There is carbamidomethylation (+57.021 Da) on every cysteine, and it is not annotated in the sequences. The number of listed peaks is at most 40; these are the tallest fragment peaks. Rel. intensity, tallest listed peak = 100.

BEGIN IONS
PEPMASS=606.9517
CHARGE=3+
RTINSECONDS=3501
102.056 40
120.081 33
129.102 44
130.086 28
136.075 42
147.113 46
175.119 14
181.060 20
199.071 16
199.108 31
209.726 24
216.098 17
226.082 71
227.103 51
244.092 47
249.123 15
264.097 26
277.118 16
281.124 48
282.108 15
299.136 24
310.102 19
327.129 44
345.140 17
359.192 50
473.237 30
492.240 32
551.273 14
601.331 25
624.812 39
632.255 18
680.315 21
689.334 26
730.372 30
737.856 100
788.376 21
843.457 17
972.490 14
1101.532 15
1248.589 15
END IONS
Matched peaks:
147.113,y1+ +K
359.192,y3+ +PD
473.237,y4+ +N
601.331,y5+ +K
730.372,y6+ +E
843.457,y7+ +L
972.490,y8+ +E
1101.532,y9+ +E
551.273,y9++
624.812,y10++ +F
689.334,y11++ +E
737.856,y12++ +P
492.240,y12+++
788.376,y13++ +T
244.092,b2+ +EN
345.140,b3+ +T
129.102,y1-H2O+
130.086,y1-NH3+
680.315,y11-H2O++
226.082,b2-H2O+
327.129,b3-H2O+
102.056,a1+
216.098,a2+
199.108,internal TP
227.103,internal PE
249.123,internal EF-CO
277.118,internal EF
632.255,internal PEFEE
120.081,immonium F
Putative peptide: ENTPEFEELEKNPDK [0.99]
Formula: C78H119N19O31; Precursor error: +0.7 ppm; Matched intensity: 78%; Bond coverage: 12 of 14; Observed mass: 1817.833 Da

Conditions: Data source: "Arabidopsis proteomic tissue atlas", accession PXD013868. The specimen is from Arabidopsis thaliana. Sample details: strain: Columbia-0; genotype: wild type. The enzyme used for digestion was trypsin. The instrument in this experiment was Q Exactive HF; ions were fragmented by HCD.